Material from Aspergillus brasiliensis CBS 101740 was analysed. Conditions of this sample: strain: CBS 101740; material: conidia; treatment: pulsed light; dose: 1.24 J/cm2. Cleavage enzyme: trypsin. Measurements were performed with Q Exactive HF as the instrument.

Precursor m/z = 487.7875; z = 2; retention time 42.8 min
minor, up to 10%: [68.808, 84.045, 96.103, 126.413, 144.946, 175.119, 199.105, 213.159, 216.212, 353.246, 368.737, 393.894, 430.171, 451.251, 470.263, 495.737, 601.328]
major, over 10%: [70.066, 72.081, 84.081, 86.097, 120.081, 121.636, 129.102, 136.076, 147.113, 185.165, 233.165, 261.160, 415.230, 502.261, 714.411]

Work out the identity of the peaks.
y1 (147.113), y4 (415.230), y5 (502.261), y6 (601.328), y7 (714.411), b2 (261.160), y1-H2O (129.102), a2 (233.165), internal-LV-CO (185.165), internal-LV (213.159), immonium P (70.066), immonium V (72.081), immonium K-NH3 (84.081), immonium L/I (86.097), immonium F (120.081)

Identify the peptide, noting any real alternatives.
FILVSPNGK
Assignment confidence: firm

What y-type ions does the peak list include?
y1, y4, y5, y6 and y7.